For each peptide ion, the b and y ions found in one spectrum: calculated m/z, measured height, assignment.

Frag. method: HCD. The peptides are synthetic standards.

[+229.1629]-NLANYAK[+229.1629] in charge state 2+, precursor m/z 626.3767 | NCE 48
344.213 100 b1
376.276 31 y1
447.313 23 y2
457.297 41 b2
528.334 27 b3
610.376 11 y3
642.377 29 b4
724.419 9 y4
795.456 6 y5
805.441 8 b5
876.478 2 b6
908.540 2 y6

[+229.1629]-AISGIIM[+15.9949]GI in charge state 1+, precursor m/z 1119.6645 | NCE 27
301.207 13 b1
336.159 8 y3
414.291 39 b2
449.243 5 y4
501.323 26 b3
558.345 21 b4
619.348 1 y6
671.429 100 b5
706.380 6 y7
784.513 96 b6
819.464 6 y8
931.548 36 b7
988.570 14 b8

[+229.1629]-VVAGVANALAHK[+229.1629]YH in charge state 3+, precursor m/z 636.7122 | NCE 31
156.077 97 y1
319.140 42 y2
329.239 32 b1
338.703 16 y3^2+
407.232 100 y4^2+
428.307 15 b2
442.751 68 y5^2+
499.293 27 y6^2+
534.811 18 y7^2+
556.366 35 b4
591.833 10 y8^2+
616.869 38 b11^2+
627.351 11 y9^2+
655.434 82 b5
676.398 72 y3
705.396 8 y11^2+
726.471 56 b6
740.915 13 y12^2+
790.449 23 y13^2+
795.498 41 b12^2+
813.457 81 y4
840.514 38 b7
884.494 59 y5
911.551 56 b8
997.578 16 y6
1024.635 25 b9
1068.615 9 y7
1095.672 30 b10
1182.658 4 y8

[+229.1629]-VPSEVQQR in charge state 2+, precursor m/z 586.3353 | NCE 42
175.119 38 y1
303.178 6 y2
329.239 64 b1
431.236 5 y3
530.305 21 y4
642.366 36 b4
659.347 4 y5
741.434 13 b5
746.379 9 y6
843.432 100 y7
869.493 5 b6

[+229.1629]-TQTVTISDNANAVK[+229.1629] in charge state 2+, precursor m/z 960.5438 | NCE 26
331.218 1 b1
376.276 3 y1
459.276 1 b2
475.344 1 y2
546.381 1 y3
560.324 1 b3
659.393 2 b4
660.424 1 y4
731.461 1 y5
760.440 1 b5
795.438 1 y13^2+
845.504 2 y6
873.524 1 b6
960.531 100 y7
1047.563 2 y8
1075.583 1 b8
1160.647 1 y9
1189.626 1 b9
1260.663 1 b10
1261.695 1 y10
1360.763 1 y11
1374.706 1 b11
1445.743 1 b12
1461.811 1 y12
1544.812 1 b13
1589.870 1 y13

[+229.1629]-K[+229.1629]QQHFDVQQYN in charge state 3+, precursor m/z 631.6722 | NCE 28
133.061 7 y1
296.124 14 y2
422.276 3 b3^2+
424.183 4 y3
490.806 12 b4^2+
552.241 1 y4
564.340 12 b5^2+
621.853 49 b6^2+
671.388 58 b7^2+
735.417 100 b8^2+
799.446 70 b9^2+
880.978 3 b10^2+

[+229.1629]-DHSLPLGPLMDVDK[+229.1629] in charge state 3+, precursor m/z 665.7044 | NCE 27
285.148 4 b3^2+
341.690 29 b4^2+
345.197 2 b1
376.276 33 y1
390.216 19 b5^2+
418.723 3 y5^2+
446.758 17 b6^2+
475.265 52 y6^2+
482.256 5 b2
491.303 69 y2
523.795 92 b8^2+
552.302 27 y8^2+
569.288 13 b3
580.337 83 b9^2+
590.371 39 y3
608.844 2 y9^2+
645.858 14 b10^2+
657.370 69 y10^2+
682.372 100 b4
703.371 41 b11^2+
705.398 80 y4
713.912 2 y11^2+
752.905 7 b12^2+
779.425 2 b5
810.419 2 b13^2+
836.439 42 y5
892.509 24 b6
949.523 34 y6
1046.583 12 b8
1103.597 10 y8
1159.667 2 b9
1216.681 2 y9
1313.734 1 y10

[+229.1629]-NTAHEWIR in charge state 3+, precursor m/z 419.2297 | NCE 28
175.119 22 y1
288.203 9 y2
327.182 39 b4^2+
344.213 7 b1
370.696 45 y5^2+
391.703 30 b5^2+
406.214 3 y6^2+
445.261 47 b2
474.282 53 y3
484.743 7 b6^2+
516.298 100 b3
541.285 2 b7^2+
603.325 87 y4
653.357 5 b4
740.384 25 y5
782.399 4 b5

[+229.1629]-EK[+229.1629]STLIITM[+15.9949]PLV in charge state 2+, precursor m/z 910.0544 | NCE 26
231.170 2 y2
328.223 59 y3
475.258 9 y4
565.863 11 b6^2+
576.306 6 y5
622.405 20 b7^2+
672.929 35 b8^2+
689.390 4 y6
746.446 100 b9^2+
794.973 4 b10^2+
851.515 44 b11^2+
1017.634 6 b5
1130.719 11 b6
1243.803 15 b7
1344.850 7 b8
1491.886 13 b9

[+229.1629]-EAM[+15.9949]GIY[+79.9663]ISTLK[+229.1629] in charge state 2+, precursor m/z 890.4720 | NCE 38
359.213 91 b1
376.276 100 y1
430.250 65 b2
489.360 38 y2
577.285 11 b3
590.407 27 y3
634.307 10 b4
677.440 46 y4
747.391 10 b5
790.524 17 y5
990.421 4 b6
1033.553 13 y6
1103.505 2 b7
1146.637 3 y7
1203.659 13 y8

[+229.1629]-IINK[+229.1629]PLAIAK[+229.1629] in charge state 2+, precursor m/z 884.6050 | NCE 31
343.254 41 b1
376.276 53 y1
447.313 43 y2
456.338 30 b2
560.397 18 y3
569.392 6 b6^2+
570.381 14 b3
599.918 9 y7^2+
631.434 13 y4
656.939 17 y8^2+
661.452 16 b8^2+
696.971 13 b9^2+
713.482 44 y9^2+
841.571 100 y6
927.639 71 b4
1137.776 10 b6
1198.829 13 y7
1208.813 28 b7
1312.872 33 y8
1321.897 34 b8
1392.934 17 b9
1425.956 27 y9

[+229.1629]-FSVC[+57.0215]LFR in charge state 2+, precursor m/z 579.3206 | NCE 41
175.119 94 y1
322.187 11 y2
377.239 88 b1
391.205 1 y6^2+
435.271 10 y3
464.271 49 b2
563.339 77 b3
595.302 11 y4
694.370 10 y5
723.370 100 b4
781.403 36 y6
836.454 26 b5

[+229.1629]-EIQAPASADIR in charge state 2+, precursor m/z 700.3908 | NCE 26
288.203 100 y2
359.213 8 b1
472.297 7 b2
600.355 7 b3
671.393 15 b4
729.389 6 y7
800.426 4 y8
839.482 2 b6
926.514 1 b7
928.485 4 y9
997.552 1 b8
1041.569 4 y10
1112.578 52 b9
1225.663 2 b10